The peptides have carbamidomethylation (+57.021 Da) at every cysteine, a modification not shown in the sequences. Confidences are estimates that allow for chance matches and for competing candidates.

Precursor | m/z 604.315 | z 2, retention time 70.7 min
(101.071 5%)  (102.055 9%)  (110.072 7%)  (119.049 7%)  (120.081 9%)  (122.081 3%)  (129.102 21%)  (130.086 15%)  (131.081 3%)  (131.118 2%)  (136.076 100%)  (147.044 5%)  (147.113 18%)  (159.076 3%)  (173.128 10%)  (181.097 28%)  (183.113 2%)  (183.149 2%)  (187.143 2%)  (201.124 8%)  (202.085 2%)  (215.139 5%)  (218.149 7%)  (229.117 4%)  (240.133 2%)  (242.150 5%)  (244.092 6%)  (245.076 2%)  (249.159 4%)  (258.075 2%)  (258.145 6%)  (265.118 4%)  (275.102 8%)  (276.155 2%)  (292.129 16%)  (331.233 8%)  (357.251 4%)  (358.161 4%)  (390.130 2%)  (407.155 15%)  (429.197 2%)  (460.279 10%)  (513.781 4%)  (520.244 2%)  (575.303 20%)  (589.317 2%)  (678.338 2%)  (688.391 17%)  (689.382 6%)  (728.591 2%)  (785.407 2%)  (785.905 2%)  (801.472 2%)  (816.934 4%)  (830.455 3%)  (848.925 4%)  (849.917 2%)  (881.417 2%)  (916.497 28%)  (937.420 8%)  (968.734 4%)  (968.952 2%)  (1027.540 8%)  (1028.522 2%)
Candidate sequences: {"YQDILN[+0.9840]EIAK": 0.99}
Mods: deamidation on N6; Molecular formula: C54H86N12O19; From protein: Ras GTPase-activating-like protein IQGAP2 (IQGAP2, Q13576); Measured neutral mass: 1206.615 Da
Assignments:
(101.071 5%)[immonium Q]  (102.055 9%)[immonium E]  (110.072 7%)[unassigned]  (119.049 7%)[unassigned]  (120.081 9%)[unassigned]  (122.081 3%)[unassigned]  (129.102 21%)[y1-H2O]  (130.086 15%)[y1-NH3]  (131.081 3%)[unassigned]  (131.118 2%)[unassigned]  (136.076 100%)[immonium Y]  (147.044 5%)[unassigned]  (147.113 18%)[y1]  (159.076 3%)[unassigned]  (173.128 10%)[unassigned]  (181.097 28%)[unassigned]  (183.113 2%)[unassigned]  (183.149 2%)[unassigned]  (187.143 2%)[unassigned]  (201.124 8%)[y2-NH3]  (202.085 2%)[unassigned]  (215.139 5%)[unassigned]  (218.149 7%)[y2]  (229.117 4%)[DI internal]  (240.133 2%)[unassigned]  (242.150 5%)[unassigned]  (244.092 6%)[QD internal]  (245.076 2%)[N[+0.9840]E internal]  (249.159 4%)[unassigned]  (258.075 2%)[unassigned]  (258.145 6%)[unassigned]  (265.118 4%)[unassigned]  (275.102 8%)[b2-NH3]  (276.155 2%)[unassigned]  (292.129 16%)[b2]  (331.233 8%)[y3]  (357.251 4%)[unassigned]  (358.161 4%)[LN[+0.9840]E internal]  (390.130 2%)[b3-NH3]  (407.155 15%)[b3]  (429.197 2%)[N[+0.9840]EIA internal]  (460.279 10%)[y4]  (513.781 4%)[y9-H2O++]  (520.244 2%)[b4]  (575.303 20%)[y5]  (589.317 2%)[unassigned]  (678.338 2%)[unassigned]  (688.391 17%)[y6]  (689.382 6%)[unassigned]  (728.591 2%)[unassigned]  (785.407 2%)[unassigned]  (785.905 2%)[unassigned]  (801.472 2%)[y7]  (816.934 4%)[unassigned]  (830.455 3%)[unassigned]  (848.925 4%)[unassigned]  (849.917 2%)[unassigned]  (881.417 2%)[unassigned]  (916.497 28%)[y8]  (937.420 8%)[unassigned]  (968.734 4%)[unassigned]  (968.952 2%)[unassigned]  (1027.540 8%)[y9-NH3]  (1028.522 2%)[unassigned]

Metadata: Source species: Homo sapiens. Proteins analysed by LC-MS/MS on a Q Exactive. The sample: method: Q Exactive, LC-MS/MS. Digestion of the proteins employed trypsin. These are HCD spectra.